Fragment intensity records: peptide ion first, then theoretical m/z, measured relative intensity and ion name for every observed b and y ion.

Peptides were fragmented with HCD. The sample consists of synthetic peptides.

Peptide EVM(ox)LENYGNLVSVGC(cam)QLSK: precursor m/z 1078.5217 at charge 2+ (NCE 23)
147.113,35[y1] 234.145,150[y2] 347.229,76[y3] 376.154,125[b3] 475.287,51[y4] 489.238,73[b4] 618.280,146[b5] 635.318,67[y5]
692.340,819[y6] 732.323,100[b6] 769.885,9[y14^2+] 791.408,199[y7] 878.440,999[y8] 895.387,186[b7] 952.408,19[b8] 964.466,113[y17^2+]
977.508,287[y9] 1066.451,38[b9] 1090.593,112[y10] 1179.535,149[b10] 1204.635,71[y11] 1261.657,431[y12] 1278.604,227[b11] 1365.635,33[b12]
1424.720,102[y13] 1464.704,67[b13] 1521.725,11[b14] 1538.763,113[y14] 1667.806,30[y15] 1780.890,9[y16]

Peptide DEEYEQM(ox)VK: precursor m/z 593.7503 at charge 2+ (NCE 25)
147.113,141[y1] 245.077,999[b2] 246.181,71[y2] 325.663,16[y5^2+] 374.119,577[b3] 393.217,142[y3] 407.194,49[y6^2+] 471.715,72[y7^2+]
521.275,273[y4] 536.237,12[y8^2+] 537.183,82[b4] 650.318,572[y5] 666.225,43[b5] 794.284,14[b6] 813.381,867[y6] 941.319,25[b7]
942.424,611[y7] 1040.388,28[b8] 1071.466,3[y8]

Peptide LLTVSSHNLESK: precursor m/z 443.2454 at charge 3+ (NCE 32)
147.113,241[y1] 227.175,371[b2] 234.145,750[y2] 328.223,39[b3] 363.187,95[y3] 364.190,199[y6^2+] 407.706,150[y7^2+] 451.222,649[y8^2+]
476.271,97[y4] 500.757,291[y9^2+] 551.280,553[y10^2+] 590.314,609[y5] 591.312,186[b11^2+] 607.822,138[y11^2+] 727.373,262[y6] 814.405,237[y7]
901.437,999[y8] 1000.506,105[y9] 1101.553,19[y10]

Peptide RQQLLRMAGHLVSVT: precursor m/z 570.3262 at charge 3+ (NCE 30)
110.071,25[imm(H)] 120.066,95[y1] 219.134,75[y2] 306.166,21[y3] 405.234,6[y4] 527.801,68[b9^2+] 596.330,999[b10^2+] 652.872,321[b11^2+]
702.406,257[b12^2+] 745.922,180[b13^2+] 795.456,49[b14^2+]

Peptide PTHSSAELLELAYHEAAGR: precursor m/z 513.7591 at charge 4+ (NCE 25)
175.119,6[y1] 199.108,5[b2] 212.103,5[b4^2+] 232.140,13[y2] 255.619,34[b5^2+] 291.138,44[b6^2+] 292.144,10[y8^3+] 303.178,17[y3]
320.662,66[y6^2+] 329.838,9[y9^3+] 336.167,13[b3] 355.659,267[b7^2+] 372.853,9[y10^3+] 374.215,39[y4] 402.193,127[y7^2+] 410.547,136[y11^3+]
412.201,349[b8^2+] 423.199,14[b4] 437.712,296[y8^2+] 448.242,60[y12^3+] 468.743,100[b9^2+] 491.256,6[y13^3+] 494.254,572[y9^2+] 503.257,66[y5]
514.935,7[y14^3+] 517.260,5[b14^3+] 533.264,111[b10^2+] 558.775,999[y10^2+] 560.274,37[b15^3+] 581.268,59[b6] 589.806,16[b11^2+] 615.317,703[y11^2+]
618.643,5[y17^3+] 625.325,6[b12^2+] 640.316,71[y6] 671.859,205[y12^2+] 710.310,350[b7] 736.381,42[y13^2+] 771.899,17[y14^2+] 803.379,36[y7]
823.394,317[b8] 874.417,30[y8] 875.426,9[b16^2+] 936.479,33[b9] 987.501,12[y9] 1065.521,13[b10] 1116.543,5[y10]

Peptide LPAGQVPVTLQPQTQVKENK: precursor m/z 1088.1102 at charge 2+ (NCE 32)
147.113,10[y1] 211.144,80[b2] 261.156,59[y2] 282.181,60[b3] 339.203,66[b4] 390.198,58[y3] 467.261,502[b5] 518.293,184[y4]
566.330,843[b6] 617.362,96[y5] 663.382,23[b7] 707.388,18[y12^2+] 745.420,56[y6] 762.451,79[b8] 805.449,141[y14^2+] 846.468,113[y7]
854.983,38[y15^2+] 863.499,48[b9] 947.523,33[y17^2+] 958.036,21[b18^2+] 974.527,26[y8] 976.583,62[b10] 1015.057,9[b19^2+] 1031.568,62[y19^2+]
1071.579,714[y9] 1104.641,141[b11] 1199.638,93[y10] 1201.694,9[b12] 1312.722,90[y11] 1329.753,9[b13] 1413.770,144[y12] 1430.800,12[b14]
1512.838,40[y13] 1609.891,999[y14] 1657.927,9[b16] 1708.959,68[y15] 1965.076,17[y18]

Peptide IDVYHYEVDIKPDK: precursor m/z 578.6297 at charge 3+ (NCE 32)
147.113,163[y1] 229.118,303[b2] 262.140,82[y2] 300.689,118[y5^2+] 328.187,55[b3] 358.203,20[y6^2+] 359.193,999[y3] 407.737,34[y7^2+]
460.711,29[b7^2+] 487.287,145[y4] 600.372,183[y5] 622.320,380[y10^2+] 628.309,49[b5] 703.851,229[y11^2+] 715.398,139[y6] 753.385,275[y12^2+]
791.372,80[b6] 794.388,26[b13^2+] 810.899,797[y13^2+] 814.467,95[y7] 920.415,129[b7] 943.509,127[y8] 1019.483,63[b8] 1106.573,247[y9]
1134.510,235[b9] 1243.632,49[y10] 1247.594,22[b10]

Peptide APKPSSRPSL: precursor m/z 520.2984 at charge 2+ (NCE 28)
169.097,136[b2] 297.192,170[b3] 316.187,12[y3] 362.709,5[b7^2+] 372.206,32[y7^2+] 394.245,7[b4] 436.253,349[y8^2+] 454.751,4[b9^2+]
472.288,3[y4] 481.277,3[b5] 484.780,133[y9^2+] 559.320,10[y5] 646.352,41[y6] 724.410,10[b7] 743.405,999[y7] 871.500,118[y8]
968.552,8[y9]

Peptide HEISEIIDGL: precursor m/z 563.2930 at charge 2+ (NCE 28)
132.102,806[y1] 189.123,467[y2] 267.109,280[b2] 304.150,115[y3] 380.193,245[b3] 469.235,227[b8^2+] 596.267,791[b5] 709.352,999[b6]
822.436,262[b7] 937.463,368[b8]

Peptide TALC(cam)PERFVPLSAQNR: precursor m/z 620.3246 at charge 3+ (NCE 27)
173.092,220[b2] 175.119,30[y1] 286.176,105[b3] 289.162,18[y2] 393.217,422[y7^2+] 414.705,70[b7^2+] 417.220,20[y3] 442.751,6[y8^2+]
446.207,52[b4] 488.239,266[b8^2+] 537.774,85[b9^2+] 575.290,270[y5] 586.300,29[b10^2+] 594.336,21[y10^2+] 642.842,5[b11^2+] 658.857,6[y11^2+]
688.374,87[y6] 707.383,876[y12^2+] 785.426,999[y7] 787.399,537[y13^2+] 828.403,22[b7] 843.941,517[y14^2+] 879.459,46[y15^2+] 884.495,8[y8]
975.472,129[b8] 1031.563,8[y9] 1074.540,231[b9]

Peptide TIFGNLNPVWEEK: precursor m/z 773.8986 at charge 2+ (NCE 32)
147.113,61[y1] 215.139,534[b2] 276.155,119[y2] 362.207,38[b3] 394.203,9[y6^2+] 405.198,126[y3] 419.229,20[b4] 451.224,4[y7^2+]
533.272,27[b5] 591.277,480[y4] 593.299,8[y10^2+] 646.356,41[b6] 666.833,13[y11^2+] 690.346,51[y5] 760.399,13[b7] 787.398,999[y6]
901.441,409[y7] 1014.525,145[y8] 1128.568,85[y9] 1185.590,286[y10] 1332.658,350[y11]

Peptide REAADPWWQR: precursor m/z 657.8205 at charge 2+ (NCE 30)
175.119,66[y1] 286.151,30[b2] 303.178,9[y2] 428.225,9[b4] 489.257,5[y3] 506.735,3[b8^2+] 543.252,938[b5] 640.305,17[b6]
772.389,999[y5] 826.384,62[b7] 887.416,3[y6] 958.453,9[y7] 1012.464,32[b8] 1029.490,20[y8] 1140.522,34[b9] 1158.533,29[y9]

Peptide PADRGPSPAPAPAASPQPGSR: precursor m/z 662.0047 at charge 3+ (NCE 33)
169.097,551[b2] 175.119,29[y1] 208.616,10[y4^2+] 249.127,6[b5^2+] 262.151,8[y2] 284.124,25[b3] 297.653,5[b6^2+] 319.172,17[y3]
321.172,117[y6^2+] 341.169,138[b7^2+] 364.688,39[y7^2+] 389.696,238[b8^2+] 400.206,15[y8^2+] 416.225,344[y4] 425.214,568[b9^2+] 435.725,4[y9^2+]
440.225,38[b4] 473.741,540[b10^2+] 484.251,973[y10^2+] 497.247,18[b5] 509.259,377[b11^2+] 519.770,36[y11^2+] 544.284,47[y5] 557.786,93[b12^2+]
568.296,65[y12^2+] 593.304,103[b13^2+] 594.299,31[b6] 628.823,38[b14^2+] 641.337,784[y6] 652.341,7[y14^2+] 672.339,23[b15^2+] 681.331,234[b7]
728.369,437[y7] 778.384,34[b8] 799.406,516[y8] 833.421,8[b18^2+] 849.421,911[b9] 850.945,9[y18^2+] 870.443,306[y9] 908.458,18[y19^2+]
943.977,21[y20^2+] 946.474,17[b10] 967.496,999[y10] 1017.511,536[b11] 1038.533,132[y11] 1135.585,127[y12] 1185.601,10[b13] 1206.623,15[y13]
1256.638,14[b14] 1343.670,19[b15]